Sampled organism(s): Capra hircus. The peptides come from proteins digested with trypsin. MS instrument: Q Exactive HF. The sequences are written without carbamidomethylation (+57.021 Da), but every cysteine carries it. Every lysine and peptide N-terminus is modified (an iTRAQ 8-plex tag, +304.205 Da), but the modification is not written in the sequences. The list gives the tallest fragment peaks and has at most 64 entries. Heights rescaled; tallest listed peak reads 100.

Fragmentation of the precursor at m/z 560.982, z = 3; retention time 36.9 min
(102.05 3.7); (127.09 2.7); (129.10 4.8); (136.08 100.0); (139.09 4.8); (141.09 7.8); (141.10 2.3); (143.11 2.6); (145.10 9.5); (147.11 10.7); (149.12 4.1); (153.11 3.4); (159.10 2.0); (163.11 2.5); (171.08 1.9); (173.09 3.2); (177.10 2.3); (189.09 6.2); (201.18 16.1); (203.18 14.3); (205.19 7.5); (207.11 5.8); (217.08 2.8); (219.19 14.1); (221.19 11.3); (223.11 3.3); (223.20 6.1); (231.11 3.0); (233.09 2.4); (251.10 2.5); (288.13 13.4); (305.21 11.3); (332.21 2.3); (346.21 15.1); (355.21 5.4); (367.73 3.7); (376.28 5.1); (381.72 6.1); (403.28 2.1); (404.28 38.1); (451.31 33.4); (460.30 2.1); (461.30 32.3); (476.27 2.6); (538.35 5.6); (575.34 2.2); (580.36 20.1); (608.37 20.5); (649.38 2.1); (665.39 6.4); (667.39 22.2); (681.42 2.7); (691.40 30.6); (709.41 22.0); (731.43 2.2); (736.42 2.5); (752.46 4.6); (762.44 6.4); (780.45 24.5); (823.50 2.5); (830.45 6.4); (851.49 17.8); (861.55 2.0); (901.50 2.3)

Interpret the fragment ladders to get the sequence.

The neutral mass of the precursor (m/z 560.982, 3+) is 1679.924 Da.

y series (read from the C-terminus; start 19.018, water plus a proton):
y1 451.31: +432.29 = K(+304.21)
y3 667.39: +216.08 = a gap that could be D + T, or E + S
y4 830.45: +163.06 = Y
Whole peptide (MH+) minus the last y ion: 850.48 = a stretch that the mass alone does not identify

b ions read from the N-terminal end; the starting point is a proton (1.007):
b1 404.28: +403.27 = V with the terminal +304.21
b2 461.30: +57.02 = G
b3 608.37: +147.07 = F
b4 709.41: +101.04 = T
b5 780.45: +71.04 = A
b6 851.49: +71.04 = A

These steps get as far as VGFTAAY<gap 216.08>K, leaving the gaps open.

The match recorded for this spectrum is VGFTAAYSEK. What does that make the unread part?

216.08 = SE (calculated 216.075)
Whole peptide: calculated 1679.934 Da, measured 1679.924.

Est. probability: 99%
Ion assignments: 102.05 imm E; 136.08 imm Y; 173.09 int. TA; 189.09 int. SE-CO; 217.08 int. SE; 223.11 int. YS-CO; 233.09 int. YS-H2O; 251.10 int. YS; 305.21 tag ion; 376.28 a1+; 404.28 b1+; 451.31 y1+; 461.30 b2+; 608.37 b3+; 649.38 y3-H2O+; 667.39 y3+; 681.42 a4+; 691.40 b4-H2O+; 709.41 b4+; 752.46 a5+; 762.44 b5-H2O+; 780.45 b5+; 823.50 a6+; 830.45 y4+; 851.49 b6+